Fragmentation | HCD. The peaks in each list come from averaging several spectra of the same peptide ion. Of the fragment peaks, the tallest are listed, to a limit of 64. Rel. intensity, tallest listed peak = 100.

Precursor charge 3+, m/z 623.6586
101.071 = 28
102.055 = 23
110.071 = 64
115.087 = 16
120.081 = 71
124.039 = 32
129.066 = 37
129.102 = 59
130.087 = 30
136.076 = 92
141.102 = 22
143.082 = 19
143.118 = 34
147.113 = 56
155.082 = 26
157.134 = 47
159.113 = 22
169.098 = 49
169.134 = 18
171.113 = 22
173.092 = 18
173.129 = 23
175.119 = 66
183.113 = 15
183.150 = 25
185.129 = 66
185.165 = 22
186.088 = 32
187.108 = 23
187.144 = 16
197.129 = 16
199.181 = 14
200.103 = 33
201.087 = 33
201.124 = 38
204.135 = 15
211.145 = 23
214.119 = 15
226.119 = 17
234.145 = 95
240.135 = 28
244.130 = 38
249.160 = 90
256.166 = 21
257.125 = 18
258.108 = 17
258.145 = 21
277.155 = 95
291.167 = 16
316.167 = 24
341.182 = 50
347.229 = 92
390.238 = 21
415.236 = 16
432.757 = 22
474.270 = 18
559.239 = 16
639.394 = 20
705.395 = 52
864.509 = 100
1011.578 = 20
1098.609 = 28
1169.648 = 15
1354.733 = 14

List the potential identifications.
GAAESVGGAASFPQHITLR
Probability: 0.99

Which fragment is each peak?
864.509 -> y7; 120.081 -> imm F; 175.119 -> y1; 110.071 -> imm H; 244.130 -> internal-SVG; 129.066 -> b2; 200.103 -> b3; 186.088 -> internal-GGA; 1098.609 -> y9; 101.071 -> a2; 102.055 -> imm E; 432.757 -> y7++; 639.394 -> y5; 1011.578 -> y8; 257.125 -> internal-GGAA; 226.119 -> internal-SVG-H2O; 1169.648 -> y10; 214.119 -> internal-VGG; 1354.733 -> y13